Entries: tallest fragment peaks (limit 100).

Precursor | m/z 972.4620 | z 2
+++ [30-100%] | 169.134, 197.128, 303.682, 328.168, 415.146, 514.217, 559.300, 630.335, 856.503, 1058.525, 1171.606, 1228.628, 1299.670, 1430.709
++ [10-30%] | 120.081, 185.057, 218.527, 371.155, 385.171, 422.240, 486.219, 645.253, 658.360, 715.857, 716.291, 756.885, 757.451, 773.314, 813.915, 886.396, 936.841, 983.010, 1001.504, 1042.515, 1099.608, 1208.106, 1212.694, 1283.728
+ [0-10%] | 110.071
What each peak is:
y12	1299.67
y9	1058.53
y11	1228.63
b4	415.15
internal PV-CO	169.13
internal PV	197.13
y13	1430.71
b5	514.22
y5	630.34
y10	1171.61
internal PVM	328.17
y4	559.30
b8	773.31
y14-NH3++	756.89
b7	716.29
b6	645.25
a5	486.22
y8	1001.50
y13++	715.86
b9	886.40
y3	422.24
Imm-F	120.08
y15++	813.92
b2-H2O	185.06
Imm-H	110.07
Best match: DSDPVMAGIGEEIAHFQK (prob. 0.99)
Modified residues: none; Elemental formula: C84H130N22O29S; Calculated monoisotopic mass: 1942.9095 Da; Mass error: -0.0 ppm; Bond coverage: 11 of 17; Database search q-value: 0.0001; Neutral mass: 1942.909 Da; Order not fixed by the main ion series: D1-D3, E11-I13, F16-K18

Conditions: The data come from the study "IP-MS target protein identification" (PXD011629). The sample: material: SDS-PAGE gel band of immunoprecipitate; treatment: immunoprecipitation with monoclonal antibody; extract: antibody pull-down, in-gel digest. Enzymatic digestion was performed using trypsin. Fragmentation was done with HCD.